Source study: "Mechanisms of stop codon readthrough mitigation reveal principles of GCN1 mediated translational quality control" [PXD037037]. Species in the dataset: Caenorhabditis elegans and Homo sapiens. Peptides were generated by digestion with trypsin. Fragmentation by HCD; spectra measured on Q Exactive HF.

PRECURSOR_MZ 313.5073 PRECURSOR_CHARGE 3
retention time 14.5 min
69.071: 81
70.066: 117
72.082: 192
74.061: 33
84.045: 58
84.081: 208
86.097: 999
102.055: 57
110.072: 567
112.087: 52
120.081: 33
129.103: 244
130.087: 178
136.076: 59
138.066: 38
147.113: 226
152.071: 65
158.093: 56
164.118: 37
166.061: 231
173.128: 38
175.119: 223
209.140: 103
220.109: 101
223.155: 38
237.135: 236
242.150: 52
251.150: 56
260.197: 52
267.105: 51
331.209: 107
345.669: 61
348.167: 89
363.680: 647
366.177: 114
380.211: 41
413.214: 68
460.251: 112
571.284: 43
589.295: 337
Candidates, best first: {"IVHEEGVR": "firm, 99%"}
Modified residues: none; Precursor mass error: +2.1 ppm; Bonds covered: 6 of 7; Protein: ADP/ATP translocase (C47E12.2, Q18683); Position in protein: 269-276; Taxon: Caenorhabditis elegans; Neutral mass: 937.500 Da; Order taken from the database: G6-V7
Labelled peaks: 72.082 is immonium V | 84.045 is immonium E-H2O | 86.097 is immonium L/I | 102.055 is immonium E | 110.072 is immonium H | 112.087 is immonium R-NH3 | 158.093 is y1-NH3 | 175.119 is y1 | 209.140 is int. VH-CO | 237.135 is int. VH | 331.209 is y3 | 348.167 is int. VHE-H2O | 363.680 is y6^2 | 366.177 is int. VHE | 413.214 is y7^2 | 460.251 is y4 | 571.284 is y5-H2O | 589.295 is y5